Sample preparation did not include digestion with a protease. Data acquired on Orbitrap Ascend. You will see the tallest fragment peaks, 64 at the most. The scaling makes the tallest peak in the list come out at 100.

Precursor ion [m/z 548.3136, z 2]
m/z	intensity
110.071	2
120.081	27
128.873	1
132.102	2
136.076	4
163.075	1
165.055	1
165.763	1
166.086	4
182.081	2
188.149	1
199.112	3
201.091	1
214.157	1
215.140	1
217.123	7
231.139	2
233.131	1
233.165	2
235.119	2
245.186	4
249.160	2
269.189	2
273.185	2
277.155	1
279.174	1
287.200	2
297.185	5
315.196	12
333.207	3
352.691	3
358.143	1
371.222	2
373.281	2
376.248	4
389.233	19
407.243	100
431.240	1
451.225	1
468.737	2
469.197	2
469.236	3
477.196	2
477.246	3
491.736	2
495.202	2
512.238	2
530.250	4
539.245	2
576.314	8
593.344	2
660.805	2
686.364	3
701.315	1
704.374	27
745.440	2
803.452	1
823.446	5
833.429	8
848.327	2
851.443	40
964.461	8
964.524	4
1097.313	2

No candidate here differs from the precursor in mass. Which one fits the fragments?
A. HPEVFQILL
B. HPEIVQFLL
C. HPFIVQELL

The answer is HPEIVQFLL, option B.

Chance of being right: 99%
What each peak is:
immonium H: 110.071
immonium F: 120.081
y1: 132.102
b2: 235.119
y2: 245.186
b6^2: 352.691
b4: 477.246
b5: 576.314
b6-18: 686.364
b6: 704.374
a7: 823.446
b7-18: 833.429
b7: 851.443
b8: 964.524